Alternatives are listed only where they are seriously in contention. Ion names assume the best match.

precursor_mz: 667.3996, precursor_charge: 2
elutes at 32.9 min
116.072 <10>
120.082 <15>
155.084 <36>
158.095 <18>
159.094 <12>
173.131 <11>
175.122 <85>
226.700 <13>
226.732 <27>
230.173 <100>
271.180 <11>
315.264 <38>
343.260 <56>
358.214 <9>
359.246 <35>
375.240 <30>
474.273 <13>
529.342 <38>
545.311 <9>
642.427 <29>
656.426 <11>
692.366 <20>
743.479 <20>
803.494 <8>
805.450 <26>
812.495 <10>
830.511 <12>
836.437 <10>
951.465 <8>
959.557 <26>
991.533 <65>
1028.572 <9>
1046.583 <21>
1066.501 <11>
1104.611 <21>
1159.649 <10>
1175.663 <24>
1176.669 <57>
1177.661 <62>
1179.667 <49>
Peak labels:
- 230.17: intact tag
- 175.12: y1
- 991.53: y8
- 343.26: b1
- 529.34: b2
- 315.26: a1
- 375.24: y3
- 642.43: b3
- 805.45: y7
- 959.56: b6
- 1046.58: b7
- 692.37: y6
- 743.48: b4
- 158.10: y1-NH3
- 159.09: W immonium
- 830.51: b5
- 271.18: y2-NH3
- 812.50: b5-H2O
- 1028.57: b7-H2O
- 358.21: y3-NH3
Best candidate: (+229.16)-LWLTSESLR
Estimated confidence: very strong, 99%
Also possible: none in contention
PTMs: a TMT 6/10/11-plex tag on the N-terminus
Chemical formula: C58[13C]4H101N14[15N]O17
Precursor mass error: +18.1 ppm
Intensity explained: 59%
Bond coverage: 8 of 8
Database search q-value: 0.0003
Neutral mass: 1332.785 Da
Residues the ladder does not order: none

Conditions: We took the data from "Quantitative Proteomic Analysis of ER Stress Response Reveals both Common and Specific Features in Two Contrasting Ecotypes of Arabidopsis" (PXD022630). Organism(s): Arabidopsis thaliana. The sample: material: whole seedlings. Protease used: trypsin. Acquisition: HCD on Q Exactive.